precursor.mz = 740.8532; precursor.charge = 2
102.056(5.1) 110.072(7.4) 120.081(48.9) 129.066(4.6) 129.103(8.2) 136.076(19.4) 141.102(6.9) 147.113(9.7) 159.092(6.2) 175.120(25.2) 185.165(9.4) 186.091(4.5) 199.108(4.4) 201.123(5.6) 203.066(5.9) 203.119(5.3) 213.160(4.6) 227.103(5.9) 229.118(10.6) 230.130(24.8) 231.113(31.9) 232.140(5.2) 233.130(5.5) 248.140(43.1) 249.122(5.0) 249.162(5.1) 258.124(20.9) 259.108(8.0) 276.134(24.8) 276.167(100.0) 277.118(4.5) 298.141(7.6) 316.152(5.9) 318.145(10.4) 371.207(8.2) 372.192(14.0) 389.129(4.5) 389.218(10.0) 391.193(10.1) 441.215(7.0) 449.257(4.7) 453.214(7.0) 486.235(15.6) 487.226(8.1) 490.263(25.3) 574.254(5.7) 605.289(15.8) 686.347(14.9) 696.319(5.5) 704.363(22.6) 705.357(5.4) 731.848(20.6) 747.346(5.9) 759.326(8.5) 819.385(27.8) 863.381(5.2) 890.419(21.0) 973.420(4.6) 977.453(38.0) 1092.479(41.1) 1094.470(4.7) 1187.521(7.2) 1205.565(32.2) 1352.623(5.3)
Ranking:
* QFLDSADVDVDTR: very strong, 99%
Modifications: none
Formula: C62H97N17O25
Monoisotopic mass: 1479.6842 Da
Mass error: +5.2 ppm
Intensity explained: 73%
Cleavages seen: 12 of 12
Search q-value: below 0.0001
Neutral mass: 1479.692 Da
Assigned peaks: y2 (276.167), immonium F (120.081), a2 (248.140), y10 (1092.479), y9 (977.453), y11 (1205.565), y7 (819.385), y4 (490.263), y1 (175.120), b2 (276.134), y6 (704.363), y8 (890.419), b2-H2O (258.124), p-H2O++ (731.848), y5 (605.289), b4-H2O (486.235), y6-H2O (686.347), b3-NH3 (372.192), LD internal (229.118), y3 (391.193), b3 (389.218), b7-H2O (759.326), b3-H2O (371.207), b2-NH3 (259.108), LDS-H2O internal (298.141), b11-H2O (1187.521), LDS internal (316.152), DS internal (203.066), b5-NH3 (574.254), LD-CO internal (201.123), y12 (1352.623), b9-H2O (973.420), DSAD internal (389.129)

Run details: Digestion: trypsin. Fragment ions were generated by HCD.